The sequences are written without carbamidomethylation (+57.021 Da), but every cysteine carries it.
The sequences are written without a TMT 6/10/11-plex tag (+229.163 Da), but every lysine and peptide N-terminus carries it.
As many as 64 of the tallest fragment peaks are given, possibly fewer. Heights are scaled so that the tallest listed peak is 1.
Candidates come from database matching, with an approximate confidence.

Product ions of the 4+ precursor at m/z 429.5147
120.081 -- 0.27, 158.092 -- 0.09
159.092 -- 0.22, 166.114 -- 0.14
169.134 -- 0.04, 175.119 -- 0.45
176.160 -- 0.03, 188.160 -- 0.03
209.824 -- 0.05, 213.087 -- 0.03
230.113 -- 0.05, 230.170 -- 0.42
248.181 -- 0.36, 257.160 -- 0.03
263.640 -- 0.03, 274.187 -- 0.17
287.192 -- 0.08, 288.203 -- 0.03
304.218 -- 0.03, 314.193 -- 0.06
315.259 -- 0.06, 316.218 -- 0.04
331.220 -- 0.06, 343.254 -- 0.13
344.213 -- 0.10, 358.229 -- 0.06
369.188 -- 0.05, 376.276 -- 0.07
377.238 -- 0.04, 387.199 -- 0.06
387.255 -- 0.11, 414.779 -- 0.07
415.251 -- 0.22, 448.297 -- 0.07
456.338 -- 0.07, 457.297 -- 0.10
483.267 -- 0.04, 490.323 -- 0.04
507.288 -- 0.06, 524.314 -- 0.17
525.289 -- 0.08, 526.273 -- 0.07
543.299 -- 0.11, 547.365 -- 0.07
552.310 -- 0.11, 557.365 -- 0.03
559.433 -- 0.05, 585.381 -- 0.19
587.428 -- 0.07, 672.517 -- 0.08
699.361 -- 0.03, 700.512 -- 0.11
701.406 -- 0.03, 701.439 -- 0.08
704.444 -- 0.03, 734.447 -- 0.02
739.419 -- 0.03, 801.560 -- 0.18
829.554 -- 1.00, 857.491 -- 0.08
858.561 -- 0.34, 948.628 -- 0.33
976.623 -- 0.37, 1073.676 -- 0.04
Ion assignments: 175.119 -> y1; 331.220 -> y2; 166.114 -> y2++; 543.299 -> y4; 739.419 -> y6; 587.428 -> b1; 700.512 -> b2; 829.554 -> b3; 976.623 -> b4; 1073.676 -> b5; 158.092 -> y1-NH3; 314.193 -> y2-NH3; 525.289 -> y4-H2O; 526.273 -> y4-NH3; 263.640 -> y4-NH3++; 559.433 -> a1; 672.517 -> a2; 801.560 -> a3; 948.628 -> a4; 213.087 -> int PD; 369.188 -> int PDR; 120.081 -> Imm-F; 230.170 -> intact tag
Possible sequences:
#1 KIEFPVPDRR | 99%
PTMs: only the fixed ones
Molecular formula: C73[13C]8H133N19[15N]2O19
Monoisotopic mass: 1714.0296 Da
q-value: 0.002
Neutral mass: 1714.030 Da
Residues the ladder does not order: P7-D8

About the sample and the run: Sample details: organism: Eulimnogammarus verrucosus; material: whole body; mixed conditions: heat shock (24.6 °C, 24 h), control 6 °C before and after exposition, pooled reference. Protein cleavage by trypsin. Acquisition instrument: Q Exactive. Note that fragments of known charge are reported as if singly charged.